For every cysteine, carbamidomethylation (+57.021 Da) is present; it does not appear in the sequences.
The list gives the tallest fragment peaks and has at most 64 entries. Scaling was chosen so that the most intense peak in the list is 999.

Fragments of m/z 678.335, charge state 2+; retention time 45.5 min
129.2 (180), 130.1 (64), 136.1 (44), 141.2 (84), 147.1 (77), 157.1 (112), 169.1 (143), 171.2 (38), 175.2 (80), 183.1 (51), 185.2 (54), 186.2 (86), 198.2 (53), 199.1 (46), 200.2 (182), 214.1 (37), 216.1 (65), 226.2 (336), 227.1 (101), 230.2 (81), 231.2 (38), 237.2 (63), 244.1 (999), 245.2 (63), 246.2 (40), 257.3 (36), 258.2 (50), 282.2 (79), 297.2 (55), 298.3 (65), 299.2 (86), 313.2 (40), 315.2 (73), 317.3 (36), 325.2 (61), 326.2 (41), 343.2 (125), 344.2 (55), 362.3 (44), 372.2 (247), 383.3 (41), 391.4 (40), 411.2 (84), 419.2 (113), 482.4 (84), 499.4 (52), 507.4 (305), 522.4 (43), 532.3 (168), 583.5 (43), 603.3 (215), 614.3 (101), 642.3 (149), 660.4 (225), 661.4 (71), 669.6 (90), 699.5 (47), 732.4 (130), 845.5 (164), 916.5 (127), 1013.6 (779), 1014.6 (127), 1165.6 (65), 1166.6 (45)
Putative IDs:
  [Acetyl]-SNVPALEACPQK: likely
Precursor neutral mass: 1354.655 Da
Matched peaks:
| m/z | ion |
|---|---|
| 129.2 | y1-H2O |
| 147.1 | y1 |
| 216.1 | a2 |
| 226.2 | b2-H2O |
| 244.1 | b2 |
| 257.3 | y2-H2O |
| 258.2 | y2-NH3 |
| 315.2 | a3 |
| 325.2 | b3-H2O |
| 343.2 | b3 |
| 372.2 | y3 |
| 507.4 | y9 2+ |
| 532.3 | y4 |
| 603.3 | y5 |
| 669.6 | precursor-H2O 2+ |
| 732.4 | y6 |
| 845.5 | y7 |
| 916.5 | y8 |
| 1013.6 | y9 |
| 1014.6 | y9 M+1 |

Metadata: The sample: organism: Salmonella enterica serovar Typhimurium; material: cells; medium: M9CA medium with glucose. Cleaved with trypsin. Instrument: Orbitrap Fusion Lumos. Fragments were measured at unit resolution, so match them within 0.5 m/z.